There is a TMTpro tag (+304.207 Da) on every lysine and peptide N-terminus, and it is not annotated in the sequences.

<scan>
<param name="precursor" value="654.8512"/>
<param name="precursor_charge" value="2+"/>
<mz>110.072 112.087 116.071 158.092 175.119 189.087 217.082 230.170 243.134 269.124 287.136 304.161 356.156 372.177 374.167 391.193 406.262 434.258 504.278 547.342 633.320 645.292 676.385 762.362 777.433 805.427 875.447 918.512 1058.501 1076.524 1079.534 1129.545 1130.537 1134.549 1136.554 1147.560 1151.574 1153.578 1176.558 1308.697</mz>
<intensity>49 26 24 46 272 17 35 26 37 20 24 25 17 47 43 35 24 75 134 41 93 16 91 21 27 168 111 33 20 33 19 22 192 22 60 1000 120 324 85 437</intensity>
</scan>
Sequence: ELEEISER, 60%; alternatively ELEELSER, 40%
Mass alone cannot separate the I and L versions.
Precursor neutral mass: 1307.688 Da
Interpreted peaks for the leading candidate:
175.119  y1+
304.161  y2+
391.193  y3+
504.278  y4+
633.320  y5+
762.362  y6+
875.447  y7+
434.258  b1+
547.342  b2+
676.385  b3+
805.427  b4+
918.512  b5+
158.092  y1-NH3+
287.136  y2-NH3+
374.167  y3-NH3+
406.262  a1+
777.433  a4+
1308.697  parent+
372.177  int. LEE
112.087  imm(R-NH3)

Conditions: The sample analysed here came from Homo sapiens. The proteins were cleaved with trypsin. For these measurements the instrument was Q Exactive HF-X. Fragment peaks have been charge-reduced to 1+ wherever their charge could be determined.